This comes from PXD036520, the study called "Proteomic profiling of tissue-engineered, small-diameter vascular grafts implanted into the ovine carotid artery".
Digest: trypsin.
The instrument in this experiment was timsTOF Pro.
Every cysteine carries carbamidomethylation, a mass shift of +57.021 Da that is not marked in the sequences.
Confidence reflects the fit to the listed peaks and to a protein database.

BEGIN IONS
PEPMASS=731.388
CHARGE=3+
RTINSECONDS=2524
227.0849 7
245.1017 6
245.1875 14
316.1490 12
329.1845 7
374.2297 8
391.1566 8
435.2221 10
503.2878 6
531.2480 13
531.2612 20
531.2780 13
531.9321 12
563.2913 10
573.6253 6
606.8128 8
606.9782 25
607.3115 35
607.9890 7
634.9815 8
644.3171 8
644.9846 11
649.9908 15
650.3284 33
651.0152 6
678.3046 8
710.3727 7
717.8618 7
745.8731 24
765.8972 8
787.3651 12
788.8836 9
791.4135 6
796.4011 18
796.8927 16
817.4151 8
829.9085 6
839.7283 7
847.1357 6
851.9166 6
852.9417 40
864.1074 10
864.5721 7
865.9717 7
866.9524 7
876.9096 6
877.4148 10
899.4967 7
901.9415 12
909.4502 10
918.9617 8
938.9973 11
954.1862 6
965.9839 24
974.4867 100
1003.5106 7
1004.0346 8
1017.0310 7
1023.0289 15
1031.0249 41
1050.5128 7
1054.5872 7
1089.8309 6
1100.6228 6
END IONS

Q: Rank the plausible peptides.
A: VSEFSGANKEKLEATINELI
Estimated confidence: confident, 99%
Not ruled out: n/a

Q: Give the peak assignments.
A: b18 2+ (974.4867) | b19 2+ (1031.0249) | b16 2+ (852.9417) | b18-NH3 2+ (965.9839) | b14 2+ (745.8731) | b15 2+ (796.4011) | y2 (245.1875) | b3 (316.1490) | y17 2+ (938.9973) | b7 (678.3046) | y3 (374.2297) | y18 2+ (1003.5106) | b13 2+ (710.3727)

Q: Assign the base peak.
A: That peak, m/z 974.4867, is b18 2+: the first 18 residues (VSEFSGANKEKLEATINE), charge 2+.

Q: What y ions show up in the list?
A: y2, y3, y17 and y18.